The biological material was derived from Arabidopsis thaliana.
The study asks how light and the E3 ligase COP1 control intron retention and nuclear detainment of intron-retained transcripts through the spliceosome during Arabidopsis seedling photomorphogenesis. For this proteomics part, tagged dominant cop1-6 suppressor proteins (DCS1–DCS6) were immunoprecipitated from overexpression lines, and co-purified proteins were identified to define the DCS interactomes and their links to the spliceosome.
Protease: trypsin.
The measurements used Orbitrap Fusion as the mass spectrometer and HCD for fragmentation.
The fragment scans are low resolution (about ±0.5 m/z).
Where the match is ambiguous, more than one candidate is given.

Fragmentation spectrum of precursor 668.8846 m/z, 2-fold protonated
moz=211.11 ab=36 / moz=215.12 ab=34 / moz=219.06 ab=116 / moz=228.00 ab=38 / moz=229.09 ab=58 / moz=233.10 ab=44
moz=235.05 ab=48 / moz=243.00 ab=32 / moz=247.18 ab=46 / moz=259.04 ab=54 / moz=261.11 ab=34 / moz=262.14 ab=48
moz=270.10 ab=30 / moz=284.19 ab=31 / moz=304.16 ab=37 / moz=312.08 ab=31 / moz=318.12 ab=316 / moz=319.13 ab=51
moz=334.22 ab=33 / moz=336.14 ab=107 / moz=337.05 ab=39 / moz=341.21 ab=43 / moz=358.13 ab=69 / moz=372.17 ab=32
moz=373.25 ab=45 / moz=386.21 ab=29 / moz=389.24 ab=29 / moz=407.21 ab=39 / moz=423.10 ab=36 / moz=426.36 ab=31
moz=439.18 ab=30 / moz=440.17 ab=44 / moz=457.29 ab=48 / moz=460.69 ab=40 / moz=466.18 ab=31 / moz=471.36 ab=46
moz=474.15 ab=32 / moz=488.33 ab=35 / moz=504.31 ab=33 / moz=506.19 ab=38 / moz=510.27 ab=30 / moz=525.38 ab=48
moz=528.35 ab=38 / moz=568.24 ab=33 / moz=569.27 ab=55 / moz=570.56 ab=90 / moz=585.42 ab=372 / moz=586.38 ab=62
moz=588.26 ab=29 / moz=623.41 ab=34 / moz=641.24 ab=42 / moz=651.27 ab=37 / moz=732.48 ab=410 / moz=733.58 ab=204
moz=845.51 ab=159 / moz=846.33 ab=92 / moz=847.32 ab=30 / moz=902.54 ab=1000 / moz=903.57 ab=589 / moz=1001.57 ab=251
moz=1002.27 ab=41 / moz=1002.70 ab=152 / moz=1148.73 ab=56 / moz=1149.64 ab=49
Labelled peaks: 262.14 is y2; 488.33 is y4; 585.42 is y5; 732.48 is y6; 845.51 is y7; 902.54 is y8; 1001.57 is y9; 1148.73 is y10; 336.14 is b3; 471.36 is y4-NH3; 318.12 is b3-H2O; 474.15 is b5-H2O; 407.21 is a4; 586.38 is y5 isotope; 733.58 is y6 isotope; 846.33 is y7 isotope; 903.57 is y8 isotope; 1149.64 is y10 isotope
Peptide: TSFVGLFPLLSR
Confidence: confident, 99%
Close rivals: n/a
Modified residues: none
Elemental formula: C64H101N15O16
Matched intensity: 66%
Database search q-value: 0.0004
Measured neutral mass: 1335.755 Da